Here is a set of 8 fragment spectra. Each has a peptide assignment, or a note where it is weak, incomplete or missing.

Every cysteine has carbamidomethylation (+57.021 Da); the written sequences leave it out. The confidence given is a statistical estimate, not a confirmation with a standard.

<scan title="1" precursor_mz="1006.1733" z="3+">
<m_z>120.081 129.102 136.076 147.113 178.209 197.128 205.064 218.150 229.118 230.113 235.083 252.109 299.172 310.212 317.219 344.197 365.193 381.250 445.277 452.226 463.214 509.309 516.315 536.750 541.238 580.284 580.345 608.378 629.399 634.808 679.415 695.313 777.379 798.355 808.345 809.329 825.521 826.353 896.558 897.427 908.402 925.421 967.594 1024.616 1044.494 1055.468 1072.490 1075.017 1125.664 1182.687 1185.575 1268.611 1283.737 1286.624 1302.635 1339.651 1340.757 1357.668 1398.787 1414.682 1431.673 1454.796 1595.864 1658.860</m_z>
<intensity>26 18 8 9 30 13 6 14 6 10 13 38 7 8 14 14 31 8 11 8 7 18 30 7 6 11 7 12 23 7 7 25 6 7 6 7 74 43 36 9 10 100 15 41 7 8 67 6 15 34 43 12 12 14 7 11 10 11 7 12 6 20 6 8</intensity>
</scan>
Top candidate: NHLSGADMVFITAGM(+15.99)GGGTGTGAAPVIAQVAK as its M+1 isotope [very high, 99%]
Neutral mass: 3015.498 Da (M+1 peak)
Explained peaks:
mz,ion
120.081,immonium F
129.102,y1-H2O
147.113,y1
197.128,int. PV
205.064,int. GM(+15.99)
218.150,y2
230.113,int. TAG
235.083,b2-NH3
252.109,b2
299.172,int. AQV
310.212,int. PVI
317.219,y3
365.193,b3
381.250,int. APVI
445.277,y4
452.226,b4
463.214,b9++
509.309,int. PVIAQ
516.315,y5
536.750,b10++
580.284,b6
608.378,int. PVIAQV
629.399,y6
634.808,b12-H2O++
695.313,b7
798.355,a8
808.345,b8-H2O
809.329,b8-NH3
825.521,y8
826.353,b8
896.558,y9
897.427,a9
908.402,b9-NH3
925.421,b9
967.594,y10
1024.616,y11
1044.494,a10
1055.468,b10-NH3
1072.490,b10
1125.664,y12
1182.687,y13
1185.575,b11
1268.611,b12-H2O
1283.737,y14
1286.624,b12
1339.651,b13-H2O
1340.757,y15
1357.668,b13
1414.682,b14
1454.796,y17
1658.860,y19

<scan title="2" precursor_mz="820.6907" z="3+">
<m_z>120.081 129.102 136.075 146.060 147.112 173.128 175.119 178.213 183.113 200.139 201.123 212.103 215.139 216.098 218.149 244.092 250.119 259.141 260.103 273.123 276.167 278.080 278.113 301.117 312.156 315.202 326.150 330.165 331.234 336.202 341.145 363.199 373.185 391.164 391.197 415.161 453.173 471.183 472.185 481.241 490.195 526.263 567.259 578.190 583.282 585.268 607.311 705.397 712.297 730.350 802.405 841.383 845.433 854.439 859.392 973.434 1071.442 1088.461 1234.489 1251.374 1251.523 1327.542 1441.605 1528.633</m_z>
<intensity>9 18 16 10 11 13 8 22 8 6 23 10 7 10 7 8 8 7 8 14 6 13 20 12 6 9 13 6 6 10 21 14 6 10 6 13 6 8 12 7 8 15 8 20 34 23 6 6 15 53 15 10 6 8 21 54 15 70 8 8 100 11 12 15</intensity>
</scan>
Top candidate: (-18.01)-EN(+0.98)GFAKILS(+79.97)WYDNEFGYSTR [high, 95%]
Neutral mass: 2459.050 Da
Explained peaks:
mz,ion
120.081,immonium F
136.075,immonium Y
175.119,y1
200.139,int. AK
216.098,int. NE-CO
244.092,int. NE
259.141,y2-NH3
276.167,y2
363.199,y3
391.164,int. NEF
526.263,y4
583.282,y5
730.350,y6
841.383,y7-H2O
859.392,y7
973.434,y8
1071.442,y9-NH3
1088.461,y9
1234.489,y10-NH3
1251.523,y10

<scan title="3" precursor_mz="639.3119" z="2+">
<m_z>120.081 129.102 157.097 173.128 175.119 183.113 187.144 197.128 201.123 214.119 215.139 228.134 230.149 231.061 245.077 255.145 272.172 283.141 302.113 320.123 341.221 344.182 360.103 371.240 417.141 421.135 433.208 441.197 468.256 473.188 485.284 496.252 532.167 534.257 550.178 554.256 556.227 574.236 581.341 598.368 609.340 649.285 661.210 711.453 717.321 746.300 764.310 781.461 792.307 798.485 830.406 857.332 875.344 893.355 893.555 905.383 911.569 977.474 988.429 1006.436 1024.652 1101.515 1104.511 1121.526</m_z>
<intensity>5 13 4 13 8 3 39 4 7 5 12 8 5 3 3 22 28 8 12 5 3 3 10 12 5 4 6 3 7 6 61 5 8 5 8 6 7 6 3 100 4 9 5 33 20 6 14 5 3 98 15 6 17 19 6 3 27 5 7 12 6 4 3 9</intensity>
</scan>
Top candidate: not identified
Neutral mass: 1276.609 Da

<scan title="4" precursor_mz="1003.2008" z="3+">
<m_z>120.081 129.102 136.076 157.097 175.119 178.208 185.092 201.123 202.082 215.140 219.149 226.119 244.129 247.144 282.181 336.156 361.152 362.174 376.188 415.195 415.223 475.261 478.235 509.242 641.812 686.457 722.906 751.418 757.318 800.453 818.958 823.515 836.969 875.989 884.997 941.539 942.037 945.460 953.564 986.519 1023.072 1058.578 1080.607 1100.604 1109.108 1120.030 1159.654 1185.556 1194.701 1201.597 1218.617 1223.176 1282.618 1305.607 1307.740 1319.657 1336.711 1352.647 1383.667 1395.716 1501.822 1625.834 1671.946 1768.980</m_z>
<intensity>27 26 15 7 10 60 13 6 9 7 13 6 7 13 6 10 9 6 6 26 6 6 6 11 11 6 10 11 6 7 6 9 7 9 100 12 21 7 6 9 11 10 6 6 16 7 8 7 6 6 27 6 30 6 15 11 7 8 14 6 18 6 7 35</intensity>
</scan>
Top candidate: no confident match
Neutral mass: 3006.581 Da

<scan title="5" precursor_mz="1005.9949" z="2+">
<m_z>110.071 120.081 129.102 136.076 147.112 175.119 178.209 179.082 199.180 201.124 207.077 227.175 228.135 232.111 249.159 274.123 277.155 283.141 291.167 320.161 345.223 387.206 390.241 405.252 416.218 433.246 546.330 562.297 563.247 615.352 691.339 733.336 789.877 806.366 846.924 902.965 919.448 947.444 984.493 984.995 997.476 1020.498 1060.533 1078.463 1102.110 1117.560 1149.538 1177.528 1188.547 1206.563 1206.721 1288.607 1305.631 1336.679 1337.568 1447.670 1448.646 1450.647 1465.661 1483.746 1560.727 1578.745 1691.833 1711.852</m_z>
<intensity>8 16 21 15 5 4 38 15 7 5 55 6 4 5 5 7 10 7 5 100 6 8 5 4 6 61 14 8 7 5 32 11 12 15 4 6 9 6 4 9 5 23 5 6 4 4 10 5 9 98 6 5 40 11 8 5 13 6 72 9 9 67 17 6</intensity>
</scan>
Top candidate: (+42.01)-YLILCVGETLDERDSGK as its M+1 isotope [very high, 99%]
Neutral mass: 2009.975 Da (M+1 peak)
Explained peaks:
mz,ion
129.102,y1-H2O
136.076,immonium Y
147.112,y1
199.180,int. LI-CO
227.175,int. LI
274.123,int. LC
291.167,y3
387.206,int. ILC
562.297,y5
691.339,y6
733.336,y13++
789.877,y14++
806.366,y7
902.965,y16++
919.448,y8
1020.498,y9
1149.538,y10
1188.547,y11-H2O
1206.563,y11
1288.607,y12-NH3
1305.631,y12
1465.661,y13
1560.727,y14-H2O
1578.745,y14
1691.833,y15

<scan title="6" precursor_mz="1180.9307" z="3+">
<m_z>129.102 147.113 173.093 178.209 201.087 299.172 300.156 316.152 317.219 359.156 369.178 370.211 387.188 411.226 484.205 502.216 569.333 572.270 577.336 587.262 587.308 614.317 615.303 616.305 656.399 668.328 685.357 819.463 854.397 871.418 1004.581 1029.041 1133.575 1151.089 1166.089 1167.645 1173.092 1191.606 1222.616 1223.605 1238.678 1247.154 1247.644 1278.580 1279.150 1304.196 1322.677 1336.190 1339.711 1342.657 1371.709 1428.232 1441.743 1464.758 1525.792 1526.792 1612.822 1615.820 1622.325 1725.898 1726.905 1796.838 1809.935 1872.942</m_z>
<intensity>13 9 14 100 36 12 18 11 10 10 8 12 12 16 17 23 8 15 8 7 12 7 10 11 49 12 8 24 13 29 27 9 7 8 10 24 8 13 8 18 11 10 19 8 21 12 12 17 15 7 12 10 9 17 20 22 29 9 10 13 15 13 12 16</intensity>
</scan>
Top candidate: AEVSDIANAILNGTDAIM(+15.99)LSGETAYGKYPIEAVK [very high, 99%]
Neutral mass: 3539.770 Da
Explained peaks:
mz,ion
129.102,y1-H2O
147.113,y1
173.093,a2
201.087,b2
299.172,int. IAN
300.156,b3
316.152,int. EVS
317.219,y3
359.156,int. GETA
369.178,b4-H2O
370.211,int. IANA
387.188,b4
411.226,int. PIEA
484.205,b5-H2O
502.216,b5
587.308,a6
615.303,b6
656.399,y6
668.328,b7-H2O
819.463,y7
854.397,b9-NH3
871.418,b9
1004.581,y9
1029.041,y19++
1167.645,y10
1222.616,y23++
1238.678,y11
1247.154,y24-CH4SO++
1247.644,y24-CH4SO++ isotope
1279.150,y24++
1428.232,y27++
1525.792,y14
1526.792,y14 isotope
1612.822,y15
1725.898,y16
1726.905,y16 isotope
1872.942,y17

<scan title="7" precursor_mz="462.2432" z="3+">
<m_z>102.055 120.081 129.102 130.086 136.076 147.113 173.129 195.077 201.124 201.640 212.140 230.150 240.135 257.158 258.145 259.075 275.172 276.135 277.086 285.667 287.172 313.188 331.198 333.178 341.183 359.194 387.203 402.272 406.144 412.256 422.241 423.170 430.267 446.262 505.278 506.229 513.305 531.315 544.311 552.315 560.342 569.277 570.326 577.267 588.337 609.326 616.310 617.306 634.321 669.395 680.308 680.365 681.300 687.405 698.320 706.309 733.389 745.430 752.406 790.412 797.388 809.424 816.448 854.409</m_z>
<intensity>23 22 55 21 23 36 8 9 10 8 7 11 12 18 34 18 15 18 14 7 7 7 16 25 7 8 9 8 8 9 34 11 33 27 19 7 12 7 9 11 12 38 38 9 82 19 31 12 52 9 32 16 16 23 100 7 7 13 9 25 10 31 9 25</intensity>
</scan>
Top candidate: KTTVTGVEM(+15.99)FQK [very high, 99%]
Neutral mass: 1383.708 Da
Explained peaks:
mz,ion
102.055,immonium E
120.081,immonium F
129.102,y1-H2O
130.086,y1-NH3
147.113,y1
173.129,int. TV-CO
201.124,int. TV
212.140,b2-H2O
230.150,b2
257.158,b5-H2O++
258.145,y2-NH3
259.075,int. EM(+15.99)-H2O
275.172,y2
276.135,int. FQ
277.086,int. EM(+15.99)
285.667,b6-H2O++
313.188,b3-H2O
331.198,b3
359.194,int. TVTG
402.272,a4
412.256,b4-H2O
422.241,y3
423.170,int. M(+15.99)FQ
430.267,b4
505.278,y4-CH4SO
513.305,b5-H2O
531.315,b5
560.342,a6
569.277,y4
570.326,b6-H2O
588.337,b6
634.321,y5-CH4SO
669.395,b7-H2O
680.308,y5-H2O
681.300,y5-H2O isotope
687.405,b7
698.320,y5
733.389,y6-CH4SO
790.412,y7-CH4SO
797.388,y6
816.448,b8
854.409,y7

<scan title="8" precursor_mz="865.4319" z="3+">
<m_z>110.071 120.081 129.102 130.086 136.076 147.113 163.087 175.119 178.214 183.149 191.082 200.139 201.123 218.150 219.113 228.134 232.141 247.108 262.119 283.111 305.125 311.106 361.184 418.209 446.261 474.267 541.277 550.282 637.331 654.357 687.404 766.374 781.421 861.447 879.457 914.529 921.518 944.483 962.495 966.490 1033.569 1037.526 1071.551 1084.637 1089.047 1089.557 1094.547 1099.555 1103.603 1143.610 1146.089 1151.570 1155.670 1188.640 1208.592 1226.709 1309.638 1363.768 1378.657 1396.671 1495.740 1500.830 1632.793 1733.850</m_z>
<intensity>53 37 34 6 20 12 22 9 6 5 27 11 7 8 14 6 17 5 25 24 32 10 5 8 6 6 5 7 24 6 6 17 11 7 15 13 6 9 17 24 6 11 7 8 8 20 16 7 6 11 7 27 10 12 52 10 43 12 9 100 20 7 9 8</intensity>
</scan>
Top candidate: (+42.01)-FN(+0.98)LSDKITHVSTGGGASLEYLEGR [very high, 99%]
Neutral mass: 2593.274 Da
Explained peaks:
mz,ion
110.071,immonium H
120.081,immonium F
136.076,immonium Y
175.119,y1
201.123,int. LS
232.141,y2
361.184,y3
474.267,y4
637.331,y5
766.374,y6
879.457,y7
966.490,y8
1037.526,y9
1089.047,y21++
1089.557,y21++ isotope
1094.547,y10
1151.570,y11
1208.592,y12
1309.638,y13
1378.657,y14-H2O
1396.671,y14
1495.740,y15
1632.793,y16
1733.850,y17

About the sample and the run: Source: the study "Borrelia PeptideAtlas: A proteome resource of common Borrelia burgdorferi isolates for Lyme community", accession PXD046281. The biological source of the sample is Borreliella burgdorferi. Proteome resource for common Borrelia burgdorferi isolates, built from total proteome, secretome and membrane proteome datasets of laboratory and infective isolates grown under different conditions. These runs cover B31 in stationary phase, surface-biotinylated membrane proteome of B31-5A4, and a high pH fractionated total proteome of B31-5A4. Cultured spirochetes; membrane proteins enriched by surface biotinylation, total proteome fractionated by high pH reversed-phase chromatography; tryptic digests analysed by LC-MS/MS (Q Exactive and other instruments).